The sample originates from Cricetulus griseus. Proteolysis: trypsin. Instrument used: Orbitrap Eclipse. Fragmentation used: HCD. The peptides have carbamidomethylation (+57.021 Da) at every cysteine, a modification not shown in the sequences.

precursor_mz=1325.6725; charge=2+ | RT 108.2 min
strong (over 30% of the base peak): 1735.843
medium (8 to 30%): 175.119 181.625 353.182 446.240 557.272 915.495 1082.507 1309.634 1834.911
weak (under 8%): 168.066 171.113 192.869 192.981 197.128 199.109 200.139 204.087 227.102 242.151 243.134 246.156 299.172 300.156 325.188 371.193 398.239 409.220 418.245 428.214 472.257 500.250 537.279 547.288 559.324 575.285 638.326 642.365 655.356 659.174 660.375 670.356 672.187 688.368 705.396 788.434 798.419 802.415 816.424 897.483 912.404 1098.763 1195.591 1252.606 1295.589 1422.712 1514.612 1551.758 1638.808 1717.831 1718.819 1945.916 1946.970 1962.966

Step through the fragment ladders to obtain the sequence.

A precursor at m/z 1325.6725 with charge 2+ means a neutral mass of 2649.330 Da.

y series from the C-terminal end, starting value H2O + H+ (19.018):
y1 175.119: +156.101 = R
y2 246.156: +71.037 = A
y3 409.220: +163.064 = Y
y4 537.279: +128.059 = Q
y5 638.326: +101.047 = T
y7 912.404: +274.078 = a gap, perhaps C(+57.02) + N
y9 1082.507: +170.103 = a gap, perhaps A + V, or G + L/I
y10 1195.591: +113.084 = L/I
y11 1252.606: +57.015 = G
y12 1309.634: +57.028 = G
y13 1422.712: +113.078 = L/I
y14 1551.758: +129.046 = E
y16 1735.843: +184.085 = a gap, perhaps P + S
y17 1834.911: +99.068 = V
y18 1962.966: +128.055 = Q
How far from the last y ion to MH+? 687.37 = an open gap

The b ladder begins at 1.007 (a proton) and is read from the N-terminus:
b2 243.134: +242.127 = a gap, perhaps E + L/I, or K + N
b3 300.156: +57.022 = G
b4 371.193: +71.037 = A
b6 575.285: +204.092 = a gap, perhaps F + G
b7 688.368: +113.083 = L/I
b8 816.424: +128.056 = Q
b9 915.495: +99.071 = V

The steps fix [gap 242.127]GA[gap 204.092]LQV[gap 184.085]ELGGL[gap 170.103][gap 274.078]TQYAR, where a mass stands for residues that they leave open. L stands for leucine or isoleucine, which have the same mass.

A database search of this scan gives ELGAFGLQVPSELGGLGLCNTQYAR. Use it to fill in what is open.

EL accounts for the 242.127 gap (calc. 242.127).
FG accounts for the 204.092 gap (calc. 204.090).
PS accounts for the 184.085 gap (calc. 184.085).
GL accounts for the 170.103 gap (calc. 170.106).
C(cam)N accounts for the 274.078 gap (calc. 274.074).
The peptide's calculated mass is 2649.322 Da.

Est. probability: 99%
Annotation:
  175.119 y_1
  246.156 y_2
  409.220 y_3
  537.279 y_4
  638.326 y_5
  912.404 y_7
  1082.507 y_9
  1195.591 y_10
  1252.606 y_11
  1309.634 y_12
  1422.712 y_13
  1551.758 y_14
  1735.843 y_16
  1834.911 y_17
  1962.966 y_18
  243.134 b_2
  300.156 b_3
  371.193 b_4
  575.285 b_6
  688.368 b_7
  816.424 b_8
  915.495 b_9
  1717.831 y_16-H2O
  1718.819 y_16-NH3
  353.182 b_4-H2O
  500.250 b_5-H2O
  557.272 b_6-H2O
  670.356 b_7-H2O
  798.419 b_8-H2O
  897.483 b_9-H2O
  547.288 a_6
  660.375 a_7
  788.434 a_8
  171.113 internal LG
  197.128 internal VP
  242.151 internal LQ
  299.172 internal GLQ
  325.188 internal QVP
  398.239 internal GLQV
  446.240 internal FGLQ